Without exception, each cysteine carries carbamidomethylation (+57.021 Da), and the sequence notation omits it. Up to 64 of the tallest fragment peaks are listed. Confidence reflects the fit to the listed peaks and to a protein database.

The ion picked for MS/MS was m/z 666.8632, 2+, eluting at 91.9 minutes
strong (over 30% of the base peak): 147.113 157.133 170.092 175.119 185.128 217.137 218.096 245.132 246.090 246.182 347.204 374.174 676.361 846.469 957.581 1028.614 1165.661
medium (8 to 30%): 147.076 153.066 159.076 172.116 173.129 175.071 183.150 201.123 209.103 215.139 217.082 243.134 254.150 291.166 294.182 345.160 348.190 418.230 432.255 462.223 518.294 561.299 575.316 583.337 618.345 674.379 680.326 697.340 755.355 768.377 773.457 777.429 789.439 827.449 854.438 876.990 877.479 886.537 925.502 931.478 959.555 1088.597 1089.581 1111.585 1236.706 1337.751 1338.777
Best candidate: MLEIGLTGGIGSGK, 99%
PTMs: none | Calculated monoisotopic mass: 1331.7119 Da | Matched intensity: 28% | Bonds covered: 10 of 13 | Species: Cupriavidus metallidurans | Residues the ladder does not order: M1-L2, G9-I10, S12-G13
Peak identities: 147.113 y(1) | 291.166 y(3) | 348.190 y(4) | 518.294 y(6) | 575.316 y(7) | 676.361 y(8) | 789.439 y(9) | 846.469 y(10) | 959.555 y(11) | 1088.597 y(12) | 245.132 b(2) | 374.174 b(3) | 854.438 b(9)-H2O | 1111.585 b(12)-H2O | 217.137 a(2)
Another precursor seems to contribute: NMVTGASTAHAAIVLVDATR (3+), giving 175.119 y(1) | 246.090 b(2) | 345.160 b(3) | 347.204 y(3) | 561.299 y(5) | 674.379 y(6) | 773.457 y(7) | 886.537 y(8) | 1028.614 y(10) | 1236.706 y(12) | 1337.751 y(13)

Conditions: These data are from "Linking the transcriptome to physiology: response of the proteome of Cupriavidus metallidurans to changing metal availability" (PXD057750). The analysed material came from Cupriavidus metallidurans CH34. The enzyme used for digestion was trypsin. Tandem mass spectra were obtained on Orbitrap Exploris 480 by means of HCD fragmentation.